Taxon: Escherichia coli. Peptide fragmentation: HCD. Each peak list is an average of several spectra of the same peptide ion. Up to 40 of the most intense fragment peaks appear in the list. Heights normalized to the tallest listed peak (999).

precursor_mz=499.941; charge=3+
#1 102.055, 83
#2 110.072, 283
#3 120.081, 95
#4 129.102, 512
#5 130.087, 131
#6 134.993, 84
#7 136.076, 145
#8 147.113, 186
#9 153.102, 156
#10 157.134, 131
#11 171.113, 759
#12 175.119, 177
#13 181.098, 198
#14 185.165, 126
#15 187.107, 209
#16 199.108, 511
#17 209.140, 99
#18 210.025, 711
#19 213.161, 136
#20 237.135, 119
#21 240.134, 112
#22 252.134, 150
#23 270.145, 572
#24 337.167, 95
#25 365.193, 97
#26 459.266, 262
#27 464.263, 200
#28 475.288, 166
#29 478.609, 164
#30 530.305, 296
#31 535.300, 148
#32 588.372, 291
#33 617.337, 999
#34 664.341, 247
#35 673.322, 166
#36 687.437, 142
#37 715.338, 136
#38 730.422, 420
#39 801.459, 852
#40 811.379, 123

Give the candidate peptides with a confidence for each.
{"HVQVAEM[Oxidation]VIEKAK": 0.99}

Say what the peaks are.
147.11 → y(1)
475.29 → y(4)
588.37 → y(5)
687.44 → y(6)
237.14 → b(2)
365.19 → b(3)
464.26 → b(4)
535.30 → b(5)
664.34 → b(6)
811.38 → b(7)
129.10 → y(1)-H2O
130.09 → y(1)-NH3
209.14 → a(2)
478.61 → precursor-CH4SO+++
102.06 → E immonium
110.07 → H immonium

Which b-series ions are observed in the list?
b2, b3, b4, b5, b6 and b7.

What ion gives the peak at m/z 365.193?
At m/z 365.193: b(3), corresponding to the first 3 residues (HVQ), charge 1+.

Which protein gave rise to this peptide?
Transcription termination factor Rho (rho, P0AG30), residues 239 to 251.